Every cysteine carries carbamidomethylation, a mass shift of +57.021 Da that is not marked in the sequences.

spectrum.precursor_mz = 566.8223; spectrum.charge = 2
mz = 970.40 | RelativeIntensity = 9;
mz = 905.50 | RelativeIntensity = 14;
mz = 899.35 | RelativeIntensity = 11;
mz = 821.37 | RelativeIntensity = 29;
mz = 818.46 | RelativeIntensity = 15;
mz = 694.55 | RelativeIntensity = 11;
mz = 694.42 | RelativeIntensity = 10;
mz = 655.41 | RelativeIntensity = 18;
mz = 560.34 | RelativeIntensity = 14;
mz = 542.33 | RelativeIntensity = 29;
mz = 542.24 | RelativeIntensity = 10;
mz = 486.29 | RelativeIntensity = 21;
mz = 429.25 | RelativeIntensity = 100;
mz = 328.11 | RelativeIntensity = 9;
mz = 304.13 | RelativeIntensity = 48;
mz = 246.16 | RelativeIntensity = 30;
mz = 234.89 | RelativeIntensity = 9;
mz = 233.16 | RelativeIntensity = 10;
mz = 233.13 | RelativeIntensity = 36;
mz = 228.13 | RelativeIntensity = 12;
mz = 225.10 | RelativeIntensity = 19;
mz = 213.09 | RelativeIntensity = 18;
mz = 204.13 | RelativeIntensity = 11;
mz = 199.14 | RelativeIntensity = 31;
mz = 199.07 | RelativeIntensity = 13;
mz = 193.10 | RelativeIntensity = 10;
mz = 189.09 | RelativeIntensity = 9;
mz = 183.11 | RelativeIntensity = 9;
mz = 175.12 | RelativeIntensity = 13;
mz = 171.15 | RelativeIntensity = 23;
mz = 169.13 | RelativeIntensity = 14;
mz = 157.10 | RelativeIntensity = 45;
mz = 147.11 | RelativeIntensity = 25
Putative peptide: GVASYLLPGQK
Conf.: firm, 99%
Other possibilities: none in contention
Modified residues: none | Precursor error: +1.1 ppm | Matched intensity: 37% | Protein match: Constitutive coactivator of peroxisome proliferator-activated receptor gamma (FAM120B, A6QNT4) | Location: 300-310 | Measured neutral mass: 1131.630 Da | Residues the ladder does not order: G1-V2, P8-Q10
Fragment annotation: 147.11 -> y1, 157.10 -> b2, 228.13 -> b3, 429.25 -> y4, 542.33 -> y5, 655.41 -> y6, 818.46 -> y7, 905.50 -> y8

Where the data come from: The sample was taken from Bos taurus. Conditions of this sample: material: anterior pituitary; time: 21 weeks of age. The proteins underwent trypsin digestion. Run on Q Exactive HF, fragmented with HCD.